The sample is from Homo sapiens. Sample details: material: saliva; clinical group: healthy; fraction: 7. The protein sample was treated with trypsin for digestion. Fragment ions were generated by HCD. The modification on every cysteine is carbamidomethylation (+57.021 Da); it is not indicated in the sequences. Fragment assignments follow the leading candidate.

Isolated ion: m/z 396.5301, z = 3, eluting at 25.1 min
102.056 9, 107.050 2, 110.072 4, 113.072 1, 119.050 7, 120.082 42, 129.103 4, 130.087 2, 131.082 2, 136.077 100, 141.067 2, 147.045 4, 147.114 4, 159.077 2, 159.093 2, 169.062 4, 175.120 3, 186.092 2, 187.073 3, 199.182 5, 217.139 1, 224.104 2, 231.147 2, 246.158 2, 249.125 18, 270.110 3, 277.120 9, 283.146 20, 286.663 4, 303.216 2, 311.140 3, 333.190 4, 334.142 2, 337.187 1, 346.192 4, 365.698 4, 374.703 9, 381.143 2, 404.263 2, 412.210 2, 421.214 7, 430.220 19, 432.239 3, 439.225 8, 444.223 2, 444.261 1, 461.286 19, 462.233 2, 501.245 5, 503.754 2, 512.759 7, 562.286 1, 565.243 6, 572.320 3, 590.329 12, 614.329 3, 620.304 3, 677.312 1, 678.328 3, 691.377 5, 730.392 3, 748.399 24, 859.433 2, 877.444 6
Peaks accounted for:
- y1 +K, 147.114
- y2 +R, 303.216
- y3 +T, 404.263
- y4 +G, 461.286
- y4(2+), 231.147
- y5 +E, 590.329
- y6 +T, 691.377
- y6(2+), 346.192
- y7 +G, 748.399
- y7(2+), 374.703
- y8 +Q(+0.98), 877.444
- y8(2+), 439.225
- y9(2+) +F, 512.759
- b2 +YF, 311.140
- y1-H2O, 129.103
- y1-NH3, 130.087
- y4-NH3, 444.261
- y5-H2O, 572.320
- y5-H2O(2+), 286.663
- y6-H2O(2+), 337.187
- y7-H2O, 730.392
- y7-H2O(2+), 365.698
- y8-H2O, 859.433
- y8-H2O(2+), 430.220
- y9-H2O(2+), 503.754
- a2, 283.146
- int. GT-CO, 131.082
- int. GT-H2O, 141.067
- int. GT, 159.077
- int. Q(+0.98)G, 187.073
- int. FQ(+0.98)-CO, 249.125
- int. FQ(+0.98), 277.120
- int. FQ(+0.98)G, 334.142
- int. EGTR, 444.223
- immonium E, 102.056
- immonium F, 120.082
- immonium Y, 136.077
Ranking:
1. YFQ(+0.98)GTEGTRK - almost certain
Modifications: deamidation on Q3
Chemical formula: C52H78N14O18
Error: +5.6 ppm
Explained intensity: 81%
Cleavages seen: 9 of 9
Precursor neutral mass: 1186.568 Da
Order not fixed by the main ion series: none